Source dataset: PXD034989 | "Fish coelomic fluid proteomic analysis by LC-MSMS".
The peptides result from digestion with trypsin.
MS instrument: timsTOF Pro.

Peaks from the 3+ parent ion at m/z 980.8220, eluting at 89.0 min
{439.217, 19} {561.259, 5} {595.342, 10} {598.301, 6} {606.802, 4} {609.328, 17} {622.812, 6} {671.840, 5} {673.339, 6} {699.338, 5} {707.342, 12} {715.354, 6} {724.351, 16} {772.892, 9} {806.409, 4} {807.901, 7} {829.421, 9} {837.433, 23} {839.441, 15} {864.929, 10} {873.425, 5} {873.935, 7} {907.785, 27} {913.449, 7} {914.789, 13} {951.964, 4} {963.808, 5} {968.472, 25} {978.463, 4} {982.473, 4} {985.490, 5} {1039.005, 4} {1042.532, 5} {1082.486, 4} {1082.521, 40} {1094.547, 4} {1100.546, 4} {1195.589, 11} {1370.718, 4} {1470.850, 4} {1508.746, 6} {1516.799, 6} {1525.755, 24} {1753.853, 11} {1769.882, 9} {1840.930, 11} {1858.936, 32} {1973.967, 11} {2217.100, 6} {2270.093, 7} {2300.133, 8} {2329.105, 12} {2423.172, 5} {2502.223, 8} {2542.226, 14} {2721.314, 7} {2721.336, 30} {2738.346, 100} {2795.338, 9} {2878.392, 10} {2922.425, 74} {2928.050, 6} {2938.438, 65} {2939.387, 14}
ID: TTPVTIGYHC[Carbamidomethyl]LSTLSNLNMLDGIYEK (prob. 90%)
Theoretical neutral mass: 2939.4409 Da | Explained intensity: 48% | Cleavages seen: 10 of 25 | Measured neutral mass: 2939.444 Da
Explained peaks: 439.217: y3, 595.342: b6-H2O, 598.301: y10^2, 609.328: y5, 707.342: b13-H2O^2, 724.351: y6, 772.892: b14^2, 837.433: y7, 873.425: b16^2, 873.935: b16^2 M+1, 913.449: y24^3, 968.472: y8, 1082.521: y9, 1100.546: b20-NH3^2, 1195.589: y10, 1840.930: b17-H2O, 1858.936: b17, 2217.100: b20, 2423.172: y21-H2O, 2502.223: b23, 2542.226: y22, 2721.336: y24-NH3, 2738.346: y24